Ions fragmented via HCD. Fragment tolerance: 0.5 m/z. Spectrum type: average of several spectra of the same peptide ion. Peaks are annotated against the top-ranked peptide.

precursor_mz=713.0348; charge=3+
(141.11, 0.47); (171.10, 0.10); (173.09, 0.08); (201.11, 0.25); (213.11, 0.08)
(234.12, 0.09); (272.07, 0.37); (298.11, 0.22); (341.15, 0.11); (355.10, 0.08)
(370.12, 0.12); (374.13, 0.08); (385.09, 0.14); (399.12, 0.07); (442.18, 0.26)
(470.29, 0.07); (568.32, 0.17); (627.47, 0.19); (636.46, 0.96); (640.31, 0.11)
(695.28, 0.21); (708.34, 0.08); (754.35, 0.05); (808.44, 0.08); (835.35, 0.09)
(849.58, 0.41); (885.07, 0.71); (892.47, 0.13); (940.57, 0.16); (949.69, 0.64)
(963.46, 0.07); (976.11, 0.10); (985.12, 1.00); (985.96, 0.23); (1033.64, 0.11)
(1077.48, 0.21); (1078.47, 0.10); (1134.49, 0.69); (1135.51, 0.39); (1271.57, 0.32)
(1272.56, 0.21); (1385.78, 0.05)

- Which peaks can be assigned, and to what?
  y2 +PR (272.07) | y3 +L (385.09) | y4 +G (442.18) | y7 +QQH (835.35) | y8 +G (892.47) | y9 +A (963.46) | y11 +GG (1077.48) | y12 +G (1134.49) | y13 +H (1271.57) | y13^2+ (636.46) | y17^2+ (849.58) | y18^2+ +A (885.07) | y19^2+ +E (949.69) | y20^2+ +A (985.12) | y21^2+ +P (1033.64) | b7 (640.31) | y19-H2O^2+ (940.57) | y20-H2O^2+ (976.11) | a2 (141.11) | a4 (341.15) | y11 13C (1078.47) | y12 13C (1135.51) | y13 13C (1272.56)

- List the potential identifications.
  - APAEAAELLHGGGAGQQHGLPR, confident, 99%

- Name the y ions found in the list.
  y2, y3, y4, y7, y8, y9, y11, y12, y13, y17, y18, y19, y20 and y21.